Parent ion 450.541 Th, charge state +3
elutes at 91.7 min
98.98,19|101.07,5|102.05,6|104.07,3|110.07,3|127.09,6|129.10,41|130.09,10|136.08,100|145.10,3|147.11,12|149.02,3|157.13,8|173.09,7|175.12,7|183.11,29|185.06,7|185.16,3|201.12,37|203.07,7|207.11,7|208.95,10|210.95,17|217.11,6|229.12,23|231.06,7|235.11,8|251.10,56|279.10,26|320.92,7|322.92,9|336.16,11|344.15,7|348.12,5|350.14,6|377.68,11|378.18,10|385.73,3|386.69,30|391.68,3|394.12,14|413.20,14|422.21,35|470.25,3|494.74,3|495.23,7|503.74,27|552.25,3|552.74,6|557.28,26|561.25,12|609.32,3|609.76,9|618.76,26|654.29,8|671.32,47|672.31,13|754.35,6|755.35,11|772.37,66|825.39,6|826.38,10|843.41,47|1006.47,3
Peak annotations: 175.12 [y1], 470.25 [y3], 557.28 [y4], 671.32 [y5], 336.16 [y5(2+)], 772.37 [y6], 386.69 [y6(2+)], 843.41 [y7], 422.21 [y7(2+)], 1006.47 [y8], 503.74 [y8(2+)], 561.25 [y9(2+)], 618.76 [y10(2+)], 229.12 [b2], 344.15 [b3], 654.29 [y5-NH3], 754.35 [y6-H2O], 755.35 [y6-NH3], 377.68 [y6-H2O(2+)], 378.18 [y6-NH3(2+)], 825.39 [y7-H2O], 826.38 [y7-NH3], 413.20 [y7-H2O(2+)], 494.74 [y8-H2O(2+)], 552.74 [y9-NH3(2+)], 609.76 [y10-H2O(2+)], 201.12 [a2], 145.10 [int AT-CO], 173.09 [int AT], 203.07 [int DD-CO], 207.11 [int YA-CO], 231.06 [int DD], 235.11 [int YA], 251.10 [int DY-CO], 279.10 [int DY], 350.14 [int DYA], 394.12 [int DDY], 110.07 [H immonium], 136.08 [Y immonium]
Peptide matches:
  LDDYATNSH[Carbamidomethyl]TR, probability 0.75
  other, probability 0.25
Measured neutral mass: 1348.601 Da

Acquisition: Recorded for this sample: organism: Helicobacter pylori. Proteins were proteolysed with trypsin.